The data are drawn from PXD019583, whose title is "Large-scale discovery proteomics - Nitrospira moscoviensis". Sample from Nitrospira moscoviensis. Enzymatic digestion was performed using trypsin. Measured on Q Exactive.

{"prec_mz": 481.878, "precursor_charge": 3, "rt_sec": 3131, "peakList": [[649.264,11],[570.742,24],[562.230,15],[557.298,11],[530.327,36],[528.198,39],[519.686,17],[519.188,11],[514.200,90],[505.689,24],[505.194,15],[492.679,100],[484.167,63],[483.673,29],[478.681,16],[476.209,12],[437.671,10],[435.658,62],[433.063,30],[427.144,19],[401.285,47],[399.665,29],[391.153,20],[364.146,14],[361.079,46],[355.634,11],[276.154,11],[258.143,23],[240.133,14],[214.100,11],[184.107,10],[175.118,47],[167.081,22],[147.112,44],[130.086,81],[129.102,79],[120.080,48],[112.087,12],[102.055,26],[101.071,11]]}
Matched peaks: 130.086 [y1-NH3], 129.102 [y1-H2O], 120.080 [immonium F], 147.112 [y1], 102.055 [immonium E], 258.143 [y2-H2O], 364.146 [y6(2+)], 476.209 [parent-NH3(3+)], 276.154 [y2], 101.071 [a1], 557.298 [y5-NH3], 355.634 [y6-NH3(2+)]
Leading candidate: QMFGPGVDNAIEK with a calcium ion in place of two protons (+37.947 Da); the site is not settled
ID confidence: tentative
Measured neutral mass: 1442.612 Da